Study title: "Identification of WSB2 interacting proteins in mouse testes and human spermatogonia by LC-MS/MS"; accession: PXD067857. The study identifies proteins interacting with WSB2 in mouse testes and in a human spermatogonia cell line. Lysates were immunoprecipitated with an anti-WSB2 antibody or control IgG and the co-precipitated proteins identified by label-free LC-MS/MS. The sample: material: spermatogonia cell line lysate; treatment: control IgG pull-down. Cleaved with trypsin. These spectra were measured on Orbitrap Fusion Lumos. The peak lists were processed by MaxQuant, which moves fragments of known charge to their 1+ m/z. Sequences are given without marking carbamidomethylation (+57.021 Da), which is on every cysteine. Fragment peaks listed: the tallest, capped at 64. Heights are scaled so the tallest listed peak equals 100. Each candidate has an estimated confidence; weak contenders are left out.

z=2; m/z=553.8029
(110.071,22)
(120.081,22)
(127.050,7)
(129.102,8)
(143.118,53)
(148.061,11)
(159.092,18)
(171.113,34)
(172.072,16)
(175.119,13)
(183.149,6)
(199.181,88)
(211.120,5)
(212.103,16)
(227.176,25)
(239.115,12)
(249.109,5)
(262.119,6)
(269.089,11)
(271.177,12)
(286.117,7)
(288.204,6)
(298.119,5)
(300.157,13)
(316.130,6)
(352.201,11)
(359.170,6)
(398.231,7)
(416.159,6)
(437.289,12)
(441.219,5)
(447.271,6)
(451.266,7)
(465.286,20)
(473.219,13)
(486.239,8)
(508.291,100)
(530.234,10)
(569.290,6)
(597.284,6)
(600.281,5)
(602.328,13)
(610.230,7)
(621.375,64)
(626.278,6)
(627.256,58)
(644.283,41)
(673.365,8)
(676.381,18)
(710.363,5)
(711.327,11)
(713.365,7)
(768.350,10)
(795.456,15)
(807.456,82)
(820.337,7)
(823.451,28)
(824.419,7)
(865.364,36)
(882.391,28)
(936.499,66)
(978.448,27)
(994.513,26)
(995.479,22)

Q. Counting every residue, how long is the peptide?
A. The peptide has 9 residues.

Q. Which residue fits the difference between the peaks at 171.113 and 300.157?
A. The distance between the peaks is 129.044, which fits the residue mass of glutamate (E), 129.043.

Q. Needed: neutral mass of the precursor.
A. 1105.591 Da = 2 × (m/z − 1.00728).

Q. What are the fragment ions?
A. y3 +RIY = 451.266, y4 +G = 508.291, y5 +I = 621.375, y6 +W = 807.456, y7 +E = 936.499, b2 +GL = 171.113, b3 +E = 300.157, b4 +W = 486.239, a2 = 143.118, immonium W = 159.092

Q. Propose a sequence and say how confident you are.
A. {"GLEWIGRIY": "confident, 99%"}

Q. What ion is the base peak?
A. m/z 508.291 = y4; the last 4 residues (GRIY), charge 1+.

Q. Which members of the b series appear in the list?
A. b2, b3 and b4.

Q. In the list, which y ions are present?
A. y3, y4, y5, y6 and y7.

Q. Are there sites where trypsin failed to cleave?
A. Yes; the enzyme missed 1, after R7.